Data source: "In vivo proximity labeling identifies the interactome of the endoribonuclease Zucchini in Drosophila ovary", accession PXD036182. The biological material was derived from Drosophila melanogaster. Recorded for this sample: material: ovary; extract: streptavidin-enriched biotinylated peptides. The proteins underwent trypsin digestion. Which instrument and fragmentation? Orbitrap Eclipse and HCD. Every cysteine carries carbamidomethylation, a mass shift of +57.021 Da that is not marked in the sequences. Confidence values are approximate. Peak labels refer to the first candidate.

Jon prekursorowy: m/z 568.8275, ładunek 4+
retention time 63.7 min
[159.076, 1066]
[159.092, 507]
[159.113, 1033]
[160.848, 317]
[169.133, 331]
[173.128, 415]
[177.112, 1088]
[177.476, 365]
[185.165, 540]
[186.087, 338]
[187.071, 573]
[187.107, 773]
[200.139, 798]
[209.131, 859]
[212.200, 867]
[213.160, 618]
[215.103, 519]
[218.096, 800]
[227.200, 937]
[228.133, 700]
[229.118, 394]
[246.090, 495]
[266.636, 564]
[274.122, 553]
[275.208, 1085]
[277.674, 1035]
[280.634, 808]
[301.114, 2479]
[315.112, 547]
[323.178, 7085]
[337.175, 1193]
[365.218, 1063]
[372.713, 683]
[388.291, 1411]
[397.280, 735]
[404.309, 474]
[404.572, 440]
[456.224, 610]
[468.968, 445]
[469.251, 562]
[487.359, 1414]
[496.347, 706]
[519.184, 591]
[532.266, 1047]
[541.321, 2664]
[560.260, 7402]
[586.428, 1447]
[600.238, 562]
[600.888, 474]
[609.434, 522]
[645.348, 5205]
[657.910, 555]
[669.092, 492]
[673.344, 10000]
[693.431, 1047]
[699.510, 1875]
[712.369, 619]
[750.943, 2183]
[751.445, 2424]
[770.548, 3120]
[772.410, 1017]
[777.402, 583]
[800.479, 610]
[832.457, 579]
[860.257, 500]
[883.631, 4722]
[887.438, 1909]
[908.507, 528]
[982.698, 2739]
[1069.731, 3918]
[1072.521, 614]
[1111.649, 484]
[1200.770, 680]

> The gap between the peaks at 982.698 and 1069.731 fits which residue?
The match is serine (S): gap 87.033, residue mass 87.032.

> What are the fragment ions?
275.21 [y2 +KK], 388.29 [y3 +L], 487.36 [y4 +V], 586.43 [y5 +V], 699.51 [y6 +L], 770.55 [y7 +A], 883.63 [y8 +L], 982.70 [y9 +V], 1069.73 [y10 +S], 1200.77 [y11 +M], 600.89 [y11²⁺], 657.91 [y12²⁺ +N], 693.43 [y13²⁺ +A], 750.94 [y14²⁺ +D], 800.48 [y15²⁺ +V], 187.11 [b2 +SV], 560.26 [b5 +RGC], 280.63 [b5²⁺], 673.34 [b6 +I], 337.18 [b6²⁺], 772.41 [b7 +V], 887.44 [b8 +D], 1072.52 [b10 +AN], 159.11 [a2], 532.27 [a5], 645.35 [a6], 159.08 [DA-CO internal], 185.17 [IV-CO internal], 186.09 [AN internal], 187.07 [DA internal], 213.16 [IV internal], 215.10 [VD internal], 218.10 [NM-CO internal], 246.09 [NM internal], 274.12 [CI internal], 301.11 [DAN internal], 397.28 [VLAL internal], 751.45 [y14²⁺+i]

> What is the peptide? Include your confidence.
SVRGCIVDANMSVLALVVLKK
Assignment confidence: confident, 99%
Runners-up: none close

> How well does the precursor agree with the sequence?
Compared with the calculated m/z (568.8274), the error amounts to +0.1 ppm.

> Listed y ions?
y2, y3, y4, y5, y6, y7, y8, y9, y10, y11, y12, y13, y14 and y15.